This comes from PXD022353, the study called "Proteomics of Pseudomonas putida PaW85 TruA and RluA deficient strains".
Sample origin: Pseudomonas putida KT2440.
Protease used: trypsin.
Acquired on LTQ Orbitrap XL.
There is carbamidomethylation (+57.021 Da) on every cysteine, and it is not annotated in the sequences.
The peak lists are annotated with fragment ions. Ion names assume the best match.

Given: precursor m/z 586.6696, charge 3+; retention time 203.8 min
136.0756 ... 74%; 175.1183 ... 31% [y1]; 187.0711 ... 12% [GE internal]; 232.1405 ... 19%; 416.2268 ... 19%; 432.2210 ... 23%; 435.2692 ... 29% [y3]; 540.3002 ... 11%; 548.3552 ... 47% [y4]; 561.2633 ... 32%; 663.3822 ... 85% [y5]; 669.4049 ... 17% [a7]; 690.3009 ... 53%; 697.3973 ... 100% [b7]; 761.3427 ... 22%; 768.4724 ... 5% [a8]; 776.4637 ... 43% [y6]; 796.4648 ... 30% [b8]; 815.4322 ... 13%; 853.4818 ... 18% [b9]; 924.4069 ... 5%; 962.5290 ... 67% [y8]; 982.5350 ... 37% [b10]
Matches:
  ALRPSTAVGELDLFLR - 99%
Bonds covered: 8 of 15; Protein match: protein-tyrosine-phosphatase (etp, Q88LM6); Position in protein: 97-112; Species: Pseudomonas putida; Order not fixed by the main ion series: A1-A7, F14-L15